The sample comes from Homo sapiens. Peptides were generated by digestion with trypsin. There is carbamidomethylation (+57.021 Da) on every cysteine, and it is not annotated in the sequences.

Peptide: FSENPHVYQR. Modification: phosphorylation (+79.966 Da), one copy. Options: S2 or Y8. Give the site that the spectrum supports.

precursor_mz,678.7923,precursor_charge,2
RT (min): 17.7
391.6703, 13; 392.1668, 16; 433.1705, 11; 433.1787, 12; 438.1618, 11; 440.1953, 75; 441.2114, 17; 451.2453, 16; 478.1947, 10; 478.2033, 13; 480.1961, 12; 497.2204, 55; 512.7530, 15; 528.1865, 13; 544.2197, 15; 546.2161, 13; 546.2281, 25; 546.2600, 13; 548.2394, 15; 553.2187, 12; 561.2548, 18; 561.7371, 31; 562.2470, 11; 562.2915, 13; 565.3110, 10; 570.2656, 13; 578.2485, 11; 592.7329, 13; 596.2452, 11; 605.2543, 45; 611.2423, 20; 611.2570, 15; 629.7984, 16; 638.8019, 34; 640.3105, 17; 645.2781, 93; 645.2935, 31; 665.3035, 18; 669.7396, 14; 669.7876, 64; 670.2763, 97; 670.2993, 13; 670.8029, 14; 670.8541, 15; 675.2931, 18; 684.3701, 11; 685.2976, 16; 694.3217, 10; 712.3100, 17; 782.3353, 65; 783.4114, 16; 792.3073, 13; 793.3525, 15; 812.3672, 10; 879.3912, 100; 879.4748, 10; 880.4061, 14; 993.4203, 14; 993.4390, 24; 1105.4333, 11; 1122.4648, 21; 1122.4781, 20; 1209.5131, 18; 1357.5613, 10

Putting the modification on Y8 matches y6²⁺ at 440.1953, y4 at 645.2781 and y6 at 879.3912; putting it on S2 does not. The modification resides on Y8; written in full, FSENPHVY[Phospho]QR.

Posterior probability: 99%
Peak annotations: 879.3912 [y6], 670.2763 [precursor-NH3²⁺], 645.2781 [y4], 440.1953 [y6²⁺], 782.3353 [y5], 669.7876 [precursor-H2O²⁺], 497.2204 [y7²⁺], 605.2543 [y9²⁺], 561.7371 [y8²⁺], 993.4390 [y7], 1122.4781 [y8], 1209.5131 [y9], 712.3100 [b6], 629.7984 [precursor-H3PO4²⁺], 793.3525 [b7-H2O], 391.6703 [y5²⁺], 478.2033 [internal ENPH], 546.2161 [y3], 553.2187 [y8-NH3²⁺], 596.2452 [y9-H2O²⁺], 1105.4333 [y8-NH3], 478.1947 [b4]